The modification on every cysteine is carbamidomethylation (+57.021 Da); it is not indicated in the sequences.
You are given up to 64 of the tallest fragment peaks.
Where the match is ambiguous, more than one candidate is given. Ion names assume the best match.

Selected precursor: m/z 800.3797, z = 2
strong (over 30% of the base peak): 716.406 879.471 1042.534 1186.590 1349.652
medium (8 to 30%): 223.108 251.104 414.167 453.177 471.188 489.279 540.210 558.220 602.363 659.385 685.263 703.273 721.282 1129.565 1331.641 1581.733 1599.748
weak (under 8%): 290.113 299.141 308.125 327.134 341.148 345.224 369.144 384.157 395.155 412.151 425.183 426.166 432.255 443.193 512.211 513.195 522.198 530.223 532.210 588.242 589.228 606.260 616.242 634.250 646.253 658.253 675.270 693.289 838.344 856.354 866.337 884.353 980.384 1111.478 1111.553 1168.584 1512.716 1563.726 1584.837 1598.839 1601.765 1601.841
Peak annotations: a2 at 223.108; b2 at 251.104; internal-YGS-H2O at 290.113; internal-YY-CO at 299.141; internal-YGS at 308.125; internal-YY at 327.134; y3 at 345.224; internal-YYG at 384.157; b3 at 414.167; y4 at 432.255; a4 at 443.193; b4-H2O at 453.177; b4 at 471.188; y5 at 489.279; a5 at 530.223; b5-H2O at 540.210; b5 at 558.220; y6 at 602.363; y7 at 659.385; a6 at 693.289; b6-H2O at 703.273; y8 at 716.406; b6 at 721.282; a7 at 856.354; b7-H2O at 866.337; y9 at 879.471; b7 at 884.353; b9-H2O at 980.384; y10 at 1042.534; b10 at 1111.478; y11-H2O at 1111.553; y11 at 1129.565; y12-H2O at 1168.584; y12 at 1186.590; y13-H2O at 1331.641; y13 at 1349.652; y14 at 1512.716; parent at 1599.748
Likeliest peptide: SYYGSYYGGLGSGIR 99%
Modified residues: none
Calculated mass: 1598.7365 Da
Error: +5.2 ppm
Matched intensity: 85%
Protein: Keratin-associated protein 19-5 (Krtap19-5, O08632)
Neutral mass: 1598.745 Da

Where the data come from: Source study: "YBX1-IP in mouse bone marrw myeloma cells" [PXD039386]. Derived from Mus musculus. Recorded for this sample: material: bone marrow myeloma cells; treatment: immunoprecipitation with anti-YBX1 antibody; extract: YBX1 immunoprecipitate, in-gel trypsin digest. Digestion enzyme: trypsin. MS/MS on Q Exactive HF, fragmentation by CID.